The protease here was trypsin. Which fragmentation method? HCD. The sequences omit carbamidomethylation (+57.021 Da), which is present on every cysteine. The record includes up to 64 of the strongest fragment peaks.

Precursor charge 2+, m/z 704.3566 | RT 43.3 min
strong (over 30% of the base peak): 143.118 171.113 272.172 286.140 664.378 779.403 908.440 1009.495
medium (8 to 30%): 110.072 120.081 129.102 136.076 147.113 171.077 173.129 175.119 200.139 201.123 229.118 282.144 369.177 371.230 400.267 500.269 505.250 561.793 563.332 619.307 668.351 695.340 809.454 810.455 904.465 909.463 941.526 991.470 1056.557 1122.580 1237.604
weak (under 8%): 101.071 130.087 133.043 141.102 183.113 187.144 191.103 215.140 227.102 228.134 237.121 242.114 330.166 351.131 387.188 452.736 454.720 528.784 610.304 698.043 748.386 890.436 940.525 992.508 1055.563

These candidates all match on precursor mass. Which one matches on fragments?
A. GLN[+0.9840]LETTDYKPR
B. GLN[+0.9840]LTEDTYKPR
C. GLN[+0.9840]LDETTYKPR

GLN[+0.9840]LTEDTYKPR, choice B. A count of matched b and y ions gives 13 for A, 16 for B and 13 for C.

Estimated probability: 99%
Assignments: 136.076 (imm. Y), 143.118 (a2), 171.113 (b2), 175.119 (y1), 187.144 (int(LT-CO)), 201.123 (int(LN[+0.9840]-CO)), 215.140 (int(LT)), 229.118 (int(LN[+0.9840])), 272.172 (y2), 286.140 (b3), 330.166 (int(N[+0.9840]LT)), 400.267 (y3), 500.269 (b5), 505.250 (y8++), 561.793 (y9++), 563.332 (y4), 610.304 (y10-H2O++), 619.307 (y10++), 664.378 (y5), 779.403 (y6), 890.436 (y7-H2O), 908.440 (y7), 1009.495 (y8), 1122.580 (y9), 1237.604 (y10)